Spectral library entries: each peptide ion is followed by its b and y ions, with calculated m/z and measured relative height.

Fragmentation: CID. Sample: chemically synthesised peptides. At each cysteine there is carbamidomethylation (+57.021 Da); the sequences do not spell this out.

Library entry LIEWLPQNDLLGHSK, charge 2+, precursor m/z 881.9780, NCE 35
1649.865; 1 y14
1616.843; 12 b14
1536.781; 13 y13
1529.811; 26 b13
1407.738; 26 y12
1392.752; 31 b12
1335.731; 37 b11
1222.647; 87 b10
1221.659; 133 y11
1109.563; 658 b9
1108.575; 1000 y10
1011.522; 17 y9
994.536; 28 b8
825.436; 35 y14++
808.925; 4 b14++
769.420; 148 y7
768.894; 148 y13++
752.434; 22 b6
704.373; 78 y12++
655.381; 188 b5
654.393; 30 y6
611.333; 59 y11++
554.791; 59 y10++
542.297; 202 b4
541.309; 19 y5
506.265; 15 y9++
442.235; 4 y8++
428.225; 29 y4
385.214; 2 y7++
371.204; 9 y3
356.218; 23 b3

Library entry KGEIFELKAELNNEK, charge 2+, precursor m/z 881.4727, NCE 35
1633.843; 18 y14
1615.833; 14 b14
1576.822; 5 y13
1486.790; 24 b13
1447.779; 52 y12
1372.747; 47 b12
1334.695; 178 y11
1258.704; 94 b11
1187.627; 133 y10
1145.620; 159 b10
1058.584; 211 y9
1016.578; 85 b9
945.540; 411 b8
945.500; 411 y8
817.445; 1000 b7
817.425; 1000 y14++
817.405; 1000 y7
808.420; 186 b14++
788.914; 34 y13++
746.368; 114 y6
743.899; 32 b13++
724.393; 37 y12++
704.361; 134 b6
667.851; 12 y11++
629.856; 7 b11++
617.325; 143 y5
594.317; 3 y10++
575.319; 69 b5
573.314; 11 b10++
508.792; 1 b9++
504.241; 61 y4
473.274; 6 b8++
473.254; 6 y8++
428.250; 60 b4
409.226; 4 b7++
409.206; 4 y7++
390.198; 46 y3
315.166; 16 b3
276.155; 8 y2

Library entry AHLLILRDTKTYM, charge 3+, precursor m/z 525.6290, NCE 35
1253.692; 1 y10
1161.710; 2 b10
1140.608; 7 y9
1033.615; 10 b9
1027.524; 8 y8
932.568; 11 b8
914.440; 6 y7
817.541; 5 b7
758.339; 19 y6
752.421; 31 y12++
713.414; 39 b12++
683.892; 1000 y11++
661.440; 20 b6
643.312; 46 y5
631.883; 105 b11++
627.350; 368 y10++
581.359; 59 b10++
570.808; 139 y9++
548.355; 24 b5
542.264; 9 y4
517.311; 3 b9++
514.266; 514 y8++
466.787; 144 b8++
457.724; 10 y7++
435.271; 37 b4
414.169; 21 y3
379.673; 6 y6++
331.223; 4 b6++
322.187; 159 b3
322.160; 159 y5++
313.122; 106 y2
274.681; 1 b5++
218.139; 1 b4++
209.103; 307 b2
150.058; 5 y1

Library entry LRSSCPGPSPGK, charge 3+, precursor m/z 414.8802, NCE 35
942.446; 1 b9
799.377; 1 y8
758.361; 44 b7
639.346; 408 y7
604.287; 512 b5
565.275; 7 y11++
548.764; 9 b11++
542.293; 90 y6
520.253; 3 b10++
487.224; 31 y10++
485.272; 814 y5
471.727; 53 b9++
444.257; 30 b4
443.708; 7 y9++
428.211; 16 b8++
400.192; 21 y8++
388.219; 17 y4
379.684; 1000 b7++
357.224; 14 b3
351.174; 98 b6++
320.177; 982 y7++
302.647; 411 b5++
301.187; 49 y3
270.192; 10 b2
243.140; 107 y5++
222.632; 10 b4++
204.134; 3 y2
179.116; 1 b3++
151.097; 1 y3++
147.113; 2 y1

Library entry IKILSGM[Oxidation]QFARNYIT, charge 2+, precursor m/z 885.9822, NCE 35
1651.899; 1 b14
1538.815; 6 b13
1529.778; 30 y13
1416.694; 47 y12
1375.751; 8 b12
1303.610; 55 y11
1261.708; 22 b11
1216.578; 42 y10
1159.556; 9 y9
1105.607; 33 b10
1034.570; 19 b9
1012.521; 14 y8
829.440; 11 y14++
826.453; 1000 b14++
769.911; 361 b13++
765.393; 13 y13++
759.443; 9 b7
737.394; 82 y6
688.379; 43 b12++
666.357; 42 y5
652.309; 6 y11++
631.358; 14 b11++
612.408; 4 b6
608.793; 3 y10++
580.282; 2 y9++
555.386; 11 b5
553.307; 2 b10++
510.256; 2 y4
468.354; 11 b4
444.255; 1 b8++
396.213; 2 y3
355.270; 22 b3

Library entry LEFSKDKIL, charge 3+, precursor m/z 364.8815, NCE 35
850.503; 1 y7
848.451; 8 b7
720.356; 16 b6
703.435; 20 y6
616.403; 14 y5
605.329; 1 b5
490.277; 818 y8++
488.308; 52 y4
481.271; 617 b8++
477.234; 7 b4
425.755; 1000 y7++
424.729; 49 b7++
390.202; 9 b3
373.281; 18 y3
352.221; 51 y6++
308.705; 18 y5++
303.168; 17 b5++
245.186; 33 y2
243.134; 238 b2
187.144; 1 y3++
132.102; 62 y1

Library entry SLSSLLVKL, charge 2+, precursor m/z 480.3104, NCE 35
872.582; 5 y8
828.519; 289 b8
759.497; 1000 y7
700.424; 430 b7
672.465; 108 y6
601.356; 112 b6
585.433; 53 y5
488.271; 45 b5
472.349; 162 y4
414.763; 547 b8++
380.252; 40 y7++
375.187; 29 b4
359.265; 136 y3
336.736; 5 y6++
288.155; 51 b3
260.197; 302 y2
201.123; 328 b2

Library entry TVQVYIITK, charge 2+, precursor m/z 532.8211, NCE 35
963.587; 2 y8
918.529; 34 b8
864.519; 1000 y7
817.482; 81 b7
736.460; 316 y6
704.398; 73 b6
637.392; 299 y5
591.314; 55 b5
482.297; 32 y8++
474.329; 97 y4
432.763; 771 y7++
428.250; 151 b4
361.245; 175 y3
329.182; 170 b3
319.200; 5 y5++
248.160; 113 y2
201.123; 297 b2

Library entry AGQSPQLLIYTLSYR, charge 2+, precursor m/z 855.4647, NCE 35
1535.810; 24 b14
1453.805; 181 y12
1372.747; 43 b13
1366.773; 834 y11
1285.715; 101 b12
1269.720; 81 y10
1172.631; 90 b11
1141.662; 202 y9
1071.583; 187 b10
1028.578; 534 y8
915.493; 658 y7
908.520; 405 b9
819.946; 71 y14++
802.409; 1000 y6
795.436; 234 b8
791.435; 55 y13++
727.406; 94 y12++
683.890; 443 y11++
682.352; 123 b7
639.346; 385 y5
635.364; 9 y10++
571.334; 12 y9++
569.268; 28 b6
538.298; 145 y4
458.250; 6 y7++
441.209; 11 b5
425.214; 202 y3
344.156; 76 b4
338.182; 48 y2
257.124; 7 b3

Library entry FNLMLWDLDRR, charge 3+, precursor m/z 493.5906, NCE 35
1148.544; 5 b9
1104.562; 1 y8
1033.518; 1 b8
920.433; 1 b7
860.437; 1 y6
805.407; 1 b6
674.358; 2 y5
666.348; 120 y10++
652.826; 1 b10++
619.327; 4 b5
609.327; 1000 y9++
559.331; 6 y4
552.785; 233 y8++
506.243; 4 b4
487.264; 51 y7++
446.247; 1 y3
430.722; 115 y6++
375.203; 40 b3
337.683; 12 y5++
331.220; 76 y2
280.169; 25 y4++
262.119; 135 b2
223.627; 1 y3++
175.119; 4 y1
166.114; 19 y2++

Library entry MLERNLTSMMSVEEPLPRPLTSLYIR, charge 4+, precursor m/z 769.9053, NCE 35
1651.749; 1 b14
1522.706; 3 b13
1451.747; 1 b25++
1416.741; 2 y24++
1393.664; 17 b12
1328.805; 1 y11
1313.674; 6 b23++
1294.595; 27 b11
1215.721; 6 y10
1213.616; 8 b21++
1207.563; 49 b10
1163.092; 8 b20++
1160.606; 16 y20++
1118.668; 17 y9
1110.082; 25 y19++
1106.550; 16 b19++
1076.523; 76 b9
1066.566; 41 y18++
1001.046; 258 y17++
982.524; 38 y25+++
962.567; 59 y8
945.482; 134 b8
944.830; 64 y24+++
935.525; 648 y16++
931.446; 192 b16++
930.473; 114 b24+++
901.816; 53 y23+++
892.009; 349 y15++
874.904; 65 b15++
865.514; 32 y7
858.450; 86 b7
842.475; 1000 y14++
838.424; 47 b22+++
826.378; 243 b14++
811.768; 37 y21+++
809.413; 36 b21+++
777.954; 91 y13++
775.730; 14 b20+++
774.073; 9 y20+++
761.857; 105 b13++
752.430; 646 y6
740.390; 104 y19+++
738.036; 188 b19+++
713.432; 476 y12++
711.380; 155 y18+++
697.335; 127 b12++
667.699; 114 y17+++
651.382; 26 y5
647.801; 93 b11++
644.318; 47 b5
608.364; 184 y10++
604.285; 90 b10++
564.350; 24 y4
561.986; 13 y14+++
538.765; 60 b9++
530.276; 90 b4
475.957; 35 y12+++
473.245; 28 b8++
451.266; 18 y3
433.261; 10 y7++
379.205; 12 b6++
374.174; 10 b3
373.561; 4 y9+++
326.195; 13 y5++
288.203; 11 y2
282.679; 1 y4++
245.132; 16 b2
226.137; 9 y3++

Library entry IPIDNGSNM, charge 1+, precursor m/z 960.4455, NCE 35
847.361; 986 y8
811.394; 1000 b8
750.309; 102 y7
697.352; 214 b7
637.225; 247 y6
610.320; 122 b6
553.298; 312 b5
522.198; 119 y5
439.255; 229 b4
408.155; 24 y4
351.133; 13 y3
324.228; 47 b3

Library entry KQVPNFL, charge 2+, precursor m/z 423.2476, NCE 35
717.393; 3 y6
714.393; 513 b6
589.334; 169 y5
567.325; 171 b5
490.266; 988 y4
453.282; 14 b4
393.213; 14 y3
357.700; 360 b6++
356.229; 1000 b3
284.166; 3 b5++
279.170; 91 y2
257.161; 38 b2
227.145; 1 b4++
132.102; 86 y1